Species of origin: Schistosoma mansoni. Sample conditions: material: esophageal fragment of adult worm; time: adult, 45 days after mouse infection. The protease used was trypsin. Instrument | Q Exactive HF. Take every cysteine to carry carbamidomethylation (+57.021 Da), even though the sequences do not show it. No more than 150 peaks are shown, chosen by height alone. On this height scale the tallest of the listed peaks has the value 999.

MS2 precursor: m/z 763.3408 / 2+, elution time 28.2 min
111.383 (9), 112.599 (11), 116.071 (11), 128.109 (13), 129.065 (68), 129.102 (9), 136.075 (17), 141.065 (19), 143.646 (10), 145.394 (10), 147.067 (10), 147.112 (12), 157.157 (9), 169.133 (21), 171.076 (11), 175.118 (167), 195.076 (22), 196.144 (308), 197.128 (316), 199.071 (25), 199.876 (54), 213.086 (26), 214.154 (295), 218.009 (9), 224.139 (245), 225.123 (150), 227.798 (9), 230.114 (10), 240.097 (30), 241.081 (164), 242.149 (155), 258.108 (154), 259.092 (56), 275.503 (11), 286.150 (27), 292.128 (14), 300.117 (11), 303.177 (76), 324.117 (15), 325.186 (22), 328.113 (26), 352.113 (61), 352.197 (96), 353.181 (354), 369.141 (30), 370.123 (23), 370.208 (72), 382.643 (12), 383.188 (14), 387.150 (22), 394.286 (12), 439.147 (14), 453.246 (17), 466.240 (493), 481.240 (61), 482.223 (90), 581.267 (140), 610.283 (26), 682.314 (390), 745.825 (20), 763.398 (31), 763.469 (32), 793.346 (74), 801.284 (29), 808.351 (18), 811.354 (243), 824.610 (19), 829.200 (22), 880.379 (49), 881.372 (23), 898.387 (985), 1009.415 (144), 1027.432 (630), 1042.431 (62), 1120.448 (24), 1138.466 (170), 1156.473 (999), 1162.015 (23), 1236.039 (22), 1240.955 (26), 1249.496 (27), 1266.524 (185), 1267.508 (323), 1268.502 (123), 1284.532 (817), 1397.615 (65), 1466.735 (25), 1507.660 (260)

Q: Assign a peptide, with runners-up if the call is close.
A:
#1 QLQEESETDYQR (0.99)

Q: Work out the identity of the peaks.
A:
1156.473	y9
898.387	y7
1284.532	y10
1027.432	y8
466.240	y3
682.314	y5
353.181	b3-NH3
1267.508	y10-NH3
214.154	a2
224.139	b2-H2O
811.354	y6
1266.524	y10-H2O
1138.466	y9-H2O
175.118	y1
241.081	internal EE-H2O
242.149	b2
258.108	internal QE
225.123	b2-NH3
1009.415	y8-H2O
581.267	y4
1268.502	y10-NH3 M+1
352.197	b3-H2O
482.223	b4-NH3
303.177	y2
793.346	y6-H2O
370.208	b3
1397.615	y11
1042.431	b9-H2O
481.240	b4-H2O
259.092	internal EE
880.379	y7-H2O
240.097	internal QE-H2O
369.141	internal QEE-H2O
286.150	y2-NH3
610.283	b5-H2O
387.150	internal QEE
136.075	Imm-Y
292.128	internal YQ
230.114	internal QE-CO

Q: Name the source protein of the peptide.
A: Large ribosomal subunit protein uL18 (A0A5K4FC15), residues 210 to 221.

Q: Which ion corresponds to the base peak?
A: m/z 1156.473 corresponds to y9, i.e. the last 9 residues (EESETDYQR), charge 1+.